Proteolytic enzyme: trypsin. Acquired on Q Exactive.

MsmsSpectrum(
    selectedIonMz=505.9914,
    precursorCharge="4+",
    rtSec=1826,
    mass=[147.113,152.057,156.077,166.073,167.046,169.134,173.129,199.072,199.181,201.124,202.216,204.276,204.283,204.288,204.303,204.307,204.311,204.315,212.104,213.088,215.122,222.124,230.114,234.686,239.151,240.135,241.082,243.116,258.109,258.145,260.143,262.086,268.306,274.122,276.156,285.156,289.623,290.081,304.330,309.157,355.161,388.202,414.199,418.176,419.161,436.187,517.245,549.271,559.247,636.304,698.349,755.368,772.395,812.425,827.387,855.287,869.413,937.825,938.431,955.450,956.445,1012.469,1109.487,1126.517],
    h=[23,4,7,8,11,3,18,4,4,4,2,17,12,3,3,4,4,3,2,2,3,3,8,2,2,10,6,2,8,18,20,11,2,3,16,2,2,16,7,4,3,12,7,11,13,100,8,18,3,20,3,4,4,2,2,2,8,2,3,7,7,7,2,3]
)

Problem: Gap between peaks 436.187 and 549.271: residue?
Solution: A gap of 113.084 fits leucine or isoleucine (L/I), residue mass 113.084.

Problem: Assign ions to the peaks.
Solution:
y1	147.113
int SI-CO	173.129
int SI	201.124
int QE-CO	230.114
b2-NH3	243.116
int QE	258.109
y2-H2O	258.145
b2	260.143
int C(+57.02)E-CO	262.086
int IC(+57.02)	274.122
y2	276.156
int C(+57.02)E	290.081
int QEP	355.161
b3	388.202
y3-H2O	418.176
y3-NH3	419.161
y3	436.187
b4	517.245
y4	549.271
y5	636.304
int PVRTED	698.349

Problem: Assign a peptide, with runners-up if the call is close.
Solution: MKQEPVRTEDGNSIC(+57.02)EK [0.99]

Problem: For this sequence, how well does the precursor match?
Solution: With a calculated m/z of 505.9911, the error comes to +0.6 ppm.

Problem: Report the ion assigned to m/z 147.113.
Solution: The ion at m/z 147.113 is y1, corresponding to the last residue (K), charge 1+.